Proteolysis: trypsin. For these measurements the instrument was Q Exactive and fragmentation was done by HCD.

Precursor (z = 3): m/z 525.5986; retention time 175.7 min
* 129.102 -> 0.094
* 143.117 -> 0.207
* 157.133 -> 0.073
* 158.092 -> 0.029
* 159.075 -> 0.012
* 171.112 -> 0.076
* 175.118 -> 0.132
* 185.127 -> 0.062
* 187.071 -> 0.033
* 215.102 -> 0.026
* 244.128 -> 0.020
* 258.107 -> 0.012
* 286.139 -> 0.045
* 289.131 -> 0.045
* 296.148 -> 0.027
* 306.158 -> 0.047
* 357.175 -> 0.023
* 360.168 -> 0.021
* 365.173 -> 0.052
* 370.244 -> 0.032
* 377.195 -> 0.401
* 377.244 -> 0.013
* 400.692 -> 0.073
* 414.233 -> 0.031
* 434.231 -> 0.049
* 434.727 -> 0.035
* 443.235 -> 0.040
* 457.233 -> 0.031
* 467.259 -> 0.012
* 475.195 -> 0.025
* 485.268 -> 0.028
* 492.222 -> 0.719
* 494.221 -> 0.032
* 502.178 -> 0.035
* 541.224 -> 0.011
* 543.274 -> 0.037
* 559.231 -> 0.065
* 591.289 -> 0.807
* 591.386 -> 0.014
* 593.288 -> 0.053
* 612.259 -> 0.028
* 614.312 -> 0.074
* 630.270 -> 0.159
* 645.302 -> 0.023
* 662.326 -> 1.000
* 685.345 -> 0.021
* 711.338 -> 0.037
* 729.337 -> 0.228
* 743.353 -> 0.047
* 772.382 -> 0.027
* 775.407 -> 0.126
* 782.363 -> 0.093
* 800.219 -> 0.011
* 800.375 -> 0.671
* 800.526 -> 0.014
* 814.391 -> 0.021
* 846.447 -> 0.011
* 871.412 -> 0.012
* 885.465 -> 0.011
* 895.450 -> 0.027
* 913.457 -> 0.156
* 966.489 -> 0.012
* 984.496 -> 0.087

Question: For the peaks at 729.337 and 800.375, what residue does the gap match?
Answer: That is a gap of 71.038, so it matches alanine (A) (residue mass 71.037).

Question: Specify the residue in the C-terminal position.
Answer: Arginine (R).

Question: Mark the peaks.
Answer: 175.118 [y1+] | 306.158 [y2+] | 377.195 [y3+] | 492.222 [y4+] | 591.289 [y5+] | 296.148 [y5++] | 662.326 [y6+] | 775.407 [y7+] | 846.447 [y8+] | 171.112 [b2+] | 414.233 [b4+] | 543.274 [b5+] | 614.312 [b6+] | 729.337 [b7+] | 365.173 [b7++] | 800.375 [b8+] | 400.692 [b8++] | 913.457 [b9+] | 457.233 [b9++] | 984.496 [b10+] | 158.092 [y1-NH3+] | 289.131 [y2-NH3+] | 360.168 [y3-NH3+] | 475.195 [y4-NH3+] | 645.302 [y6-NH3+] | 782.363 [b8-H2O+] | 895.450 [b9-H2O+] | 966.489 [b10-H2O+] | 143.117 [a2+] | 772.382 [a8+] | 885.465 [a9+] | 157.133 [int. AL-CO] | 159.075 [int. AD-CO] | 185.127 [int. AL] | 187.071 [int. AD] | 215.102 [int. VD] | 244.128 [int. KD] | 258.107 [int. ADA] | 286.139 [int. AVD] | 357.175 [int. AVDA]

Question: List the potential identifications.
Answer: GLKDEADALAVDAMR
Probability correct: 99%

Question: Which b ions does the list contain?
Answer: b2, b4, b5, b6, b7, b8, b9 and b10.

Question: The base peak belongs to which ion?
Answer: The peak at m/z 662.326 is assigned to y6+, which represents the last 6 residues (AVDAMR), charge 1+.

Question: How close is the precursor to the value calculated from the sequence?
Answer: From the calculated m/z, 525.5996, an error of -1.9 ppm follows.